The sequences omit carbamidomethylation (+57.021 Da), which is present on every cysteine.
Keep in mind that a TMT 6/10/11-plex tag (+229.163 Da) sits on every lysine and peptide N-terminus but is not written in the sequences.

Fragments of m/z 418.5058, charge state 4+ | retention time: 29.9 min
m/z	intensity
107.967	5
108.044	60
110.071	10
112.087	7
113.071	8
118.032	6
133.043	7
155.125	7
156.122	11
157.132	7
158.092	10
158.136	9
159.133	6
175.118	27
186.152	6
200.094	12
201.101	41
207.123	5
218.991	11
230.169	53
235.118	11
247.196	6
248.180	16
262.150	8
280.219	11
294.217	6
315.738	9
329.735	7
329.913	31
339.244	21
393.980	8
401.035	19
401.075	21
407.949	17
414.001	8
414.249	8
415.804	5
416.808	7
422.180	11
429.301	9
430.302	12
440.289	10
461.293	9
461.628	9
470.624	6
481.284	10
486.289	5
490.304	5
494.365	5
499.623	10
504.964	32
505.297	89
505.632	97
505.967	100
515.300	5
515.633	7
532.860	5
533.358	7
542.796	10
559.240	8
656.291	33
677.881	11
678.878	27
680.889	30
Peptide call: KAKPHCSR (99%)
Monoisotopic mass: 1670.0019 Da; Matched intensity: 22%; Protein match: Large ribosomal subunit protein eL6 (Rpl6, P47911); Position in protein: 46-53; Species: Mus musculus; Residues whose order the peaks leave open: none
Fragment ions: 230.169 [cleaved tag] | 656.291 [y5+] | 175.118 [y1+] | 339.244 [b3+++] | 422.180 [y3+] | 158.092 [y1-NH3+] | 110.071 [immonium H] | 542.796 [y7++] | 414.249 [parent-NH3++++] | 262.150 [y2+] | 414.001 [parent-H2O++++] | 559.240 [y4+] | 329.735 [b2++] | 133.043 [immonium C(cam)] | 112.087 [immonium R-NH3] | 294.217 [b1++] | 470.624 [b6+++]

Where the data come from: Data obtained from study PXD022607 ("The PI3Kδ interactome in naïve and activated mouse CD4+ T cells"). Derived from Mus musculus. Sample details: material: CD4+ T cell blasts; extract: streptavidin affinity purification; mixed: p110δ-AviTag vs control pull-down, unstimulated vs TCR-stimulated. Proteolysis: trypsin. Fragmentation by HCD; spectra measured on Q Exactive Plus.